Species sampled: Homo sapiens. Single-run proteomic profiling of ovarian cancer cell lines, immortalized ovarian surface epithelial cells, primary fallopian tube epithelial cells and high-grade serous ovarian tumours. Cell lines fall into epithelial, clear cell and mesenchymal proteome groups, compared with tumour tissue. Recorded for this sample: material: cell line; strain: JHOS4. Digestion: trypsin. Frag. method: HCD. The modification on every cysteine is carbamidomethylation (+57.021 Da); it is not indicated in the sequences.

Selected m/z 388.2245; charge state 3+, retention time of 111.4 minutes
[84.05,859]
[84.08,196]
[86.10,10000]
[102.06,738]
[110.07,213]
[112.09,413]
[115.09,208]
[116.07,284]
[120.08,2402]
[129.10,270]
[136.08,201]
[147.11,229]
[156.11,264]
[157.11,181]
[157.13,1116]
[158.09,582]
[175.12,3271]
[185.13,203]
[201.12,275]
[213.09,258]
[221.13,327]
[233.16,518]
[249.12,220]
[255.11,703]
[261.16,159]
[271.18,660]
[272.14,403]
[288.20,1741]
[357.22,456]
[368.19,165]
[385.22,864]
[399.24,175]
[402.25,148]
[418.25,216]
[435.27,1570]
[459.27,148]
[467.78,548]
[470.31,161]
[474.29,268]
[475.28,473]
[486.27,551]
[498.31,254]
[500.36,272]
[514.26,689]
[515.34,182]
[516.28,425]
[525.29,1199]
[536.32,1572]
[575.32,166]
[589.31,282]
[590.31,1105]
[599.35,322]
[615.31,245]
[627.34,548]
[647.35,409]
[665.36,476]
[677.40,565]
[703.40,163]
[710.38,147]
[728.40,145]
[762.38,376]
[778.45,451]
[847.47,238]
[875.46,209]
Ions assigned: imm. E-H2O 84.05, imm. L/I 86.10, imm. E 102.06, imm. R-NH3 112.09, imm. F 120.08, y1-H2O 157.11, y1-NH3 158.09, y1 175.12, a2 201.12, TF-CO internal 221.13, FL-CO internal 233.16, TF internal 249.12, FL internal 261.16, y2-NH3 271.18, DR internal 272.14, y2 288.20, a3 357.22, b3-NH3 368.19, b3 385.22, RLE internal 399.24, y3-NH3 418.25, y3 435.27, y7-NH3 2+ 459.27, y7 2+ 467.78, a4 470.31, b8-NH3 2+ 486.27, b4 498.31, DRLE internal 514.26, y8-H2O 2+ 516.28, y8 2+ 525.29, y4 536.32, a5 599.35, b5 627.34, y5-H2O 647.35, y5 665.36, b6-H2O 710.38, b6 728.40, y6 778.45, a7 847.47, b7 875.46
Assignment: LDRLETFLR
Match confidence: almost certain, 99%
Alternatives: none
Molecular formula: C52H87N15O15; Calculated mass: 1161.6506 Da; Precursor mass error: +0.9 ppm; Bonds covered: 8 of 8; From protein: Supervillin (SVIL, O95425); Observed mass: 1161.652 Da; Order not fixed by the main ion series: none